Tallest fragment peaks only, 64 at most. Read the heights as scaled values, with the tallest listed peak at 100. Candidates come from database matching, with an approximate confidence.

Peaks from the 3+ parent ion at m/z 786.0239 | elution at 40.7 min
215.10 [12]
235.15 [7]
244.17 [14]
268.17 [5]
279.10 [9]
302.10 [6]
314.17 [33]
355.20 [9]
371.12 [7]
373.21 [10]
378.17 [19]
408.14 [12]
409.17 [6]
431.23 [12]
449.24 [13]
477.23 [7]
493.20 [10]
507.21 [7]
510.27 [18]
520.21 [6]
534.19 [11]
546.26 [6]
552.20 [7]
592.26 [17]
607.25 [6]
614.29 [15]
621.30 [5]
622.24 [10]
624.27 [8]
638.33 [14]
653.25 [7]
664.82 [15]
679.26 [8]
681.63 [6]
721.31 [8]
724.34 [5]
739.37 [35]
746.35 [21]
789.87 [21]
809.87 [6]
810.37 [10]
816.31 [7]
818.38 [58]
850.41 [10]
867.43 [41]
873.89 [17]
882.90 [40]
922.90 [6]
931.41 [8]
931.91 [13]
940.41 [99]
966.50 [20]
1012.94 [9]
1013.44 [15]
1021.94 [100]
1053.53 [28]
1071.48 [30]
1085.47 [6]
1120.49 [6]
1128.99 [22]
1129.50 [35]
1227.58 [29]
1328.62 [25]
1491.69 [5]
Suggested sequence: VDVYDEGSYTC(+71.04)SVQTQHEPK
ID confidence: 0.99
Modifications: propionamide on C11
Molecular formula: C100H150N26O38S
Precursor error: +7.4 ppm
Matched intensity: 87%
Cleavages seen: 18 of 19
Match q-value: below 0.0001
Organism: Homo sapiens
Assigned peaks:
m/z 244.17: y2
m/z 373.21: y3
m/z 510.27: y4
m/z 638.33: y5
m/z 739.37: y6
m/z 867.43: y7
m/z 966.50: y8
m/z 1053.53: y9
m/z 1227.58: y10
m/z 614.29: y10++
m/z 1328.62: y11
m/z 664.82: y11++
m/z 1491.69: y12
m/z 746.35: y12++
m/z 789.87: y13++
m/z 818.38: y14++
m/z 882.90: y15++
m/z 940.41: y16++
m/z 1021.94: y17++
m/z 681.63: y17+++
m/z 1071.48: y18++
m/z 1128.99: y19++
m/z 215.10: b2
m/z 314.17: b3
m/z 477.23: b4
m/z 592.26: b5
m/z 721.31: b6
m/z 621.30: y5-NH3
m/z 850.41: y7-NH3
m/z 809.87: y14-NH3++
m/z 873.89: y15-H2O++
m/z 931.41: y16-H2O++
m/z 931.91: y16-NH3++
m/z 1012.94: y17-H2O++
m/z 1013.44: y17-NH3++
m/z 1120.49: y19-NH3++
m/z 449.24: a4
m/z 279.10: int. YD
m/z 378.17: int. DVY
m/z 408.14: int. YDE
m/z 409.17: int. GSYT
m/z 493.20: int. DVYD
m/z 507.21: int. VYDE
m/z 810.37: y14-NH3++ iso1
m/z 1129.50: y19++ iso1

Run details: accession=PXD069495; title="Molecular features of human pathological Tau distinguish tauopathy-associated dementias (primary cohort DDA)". The sample derives from Homo sapiens. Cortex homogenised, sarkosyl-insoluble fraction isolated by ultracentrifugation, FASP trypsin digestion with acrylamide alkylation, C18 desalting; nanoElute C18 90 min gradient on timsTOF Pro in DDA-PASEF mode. Experimental condition: material: cerebral cortex; clinical group: chronic traumatic encephalopathy; extract: sarkosyl-insoluble fraction. The sample was digested using trypsin. Spectra were acquired on timsTOF Pro.